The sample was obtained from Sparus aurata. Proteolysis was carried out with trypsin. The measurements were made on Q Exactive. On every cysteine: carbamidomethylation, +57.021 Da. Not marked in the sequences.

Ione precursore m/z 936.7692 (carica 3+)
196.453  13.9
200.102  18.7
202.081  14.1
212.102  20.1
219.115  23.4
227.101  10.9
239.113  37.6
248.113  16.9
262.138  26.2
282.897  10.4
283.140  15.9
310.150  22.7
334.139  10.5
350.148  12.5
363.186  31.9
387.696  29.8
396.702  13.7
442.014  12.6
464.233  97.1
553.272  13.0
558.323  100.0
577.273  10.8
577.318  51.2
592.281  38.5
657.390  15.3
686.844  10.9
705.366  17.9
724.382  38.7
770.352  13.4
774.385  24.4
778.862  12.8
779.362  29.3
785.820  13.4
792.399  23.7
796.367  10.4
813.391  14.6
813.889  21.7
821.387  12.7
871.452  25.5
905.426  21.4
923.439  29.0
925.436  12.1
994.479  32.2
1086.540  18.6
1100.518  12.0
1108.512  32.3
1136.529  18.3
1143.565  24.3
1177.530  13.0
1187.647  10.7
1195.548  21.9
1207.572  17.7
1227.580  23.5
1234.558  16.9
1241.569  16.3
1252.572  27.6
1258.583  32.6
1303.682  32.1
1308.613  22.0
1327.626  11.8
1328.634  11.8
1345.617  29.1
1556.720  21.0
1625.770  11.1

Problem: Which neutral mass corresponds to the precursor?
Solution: 2807.286 Da, the result of (m/z minus 1.00728) times 3.

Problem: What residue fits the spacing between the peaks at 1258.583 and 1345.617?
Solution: Observed difference: 87.034. Matching residue: serine (S). Residue mass: 87.032.

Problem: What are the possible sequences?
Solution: HTAPGQLSMANSGPNSN(deam)GSQFFITTDK, probability 0.98

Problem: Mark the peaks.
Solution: [(577.318, "y5"), (724.382, "y6"), (592.281, "b6"), (239.113, "b2"), (1258.583, "y11"), (1108.512, "b11"), (994.479, "b10"), (363.186, "y3"), (387.696, "b8-H2O^2"), (1345.617, "y12"), (923.439, "b9"), (1252.572, "b13"), (262.138, "y2"), (871.452, "y7"), (774.385, "b8-H2O"), (1143.565, "y10"), (792.399, "b8"), (310.150, "b3"), (1195.548, "b12"), (905.426, "b9-H2O"), (1556.720, "y14"), (212.102, "internal PN"), (1086.540, "y9"), (705.366, "b7"), (1234.558, "b13-H2O"), (1241.569, "y11-NH3"), (283.140, "internal PGQ"), (202.081, "internal NS"), (396.702, "b8^2"), (770.352, "y14-NH3^2"), (1177.530, "b12-H2O"), (778.862, "y14^2"), (1328.634, "y12-H2O+i"), (1327.626, "y12-H2O")]

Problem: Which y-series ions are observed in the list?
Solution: y2, y3, y5, y6, y7, y9, y10, y11, y12 and y14.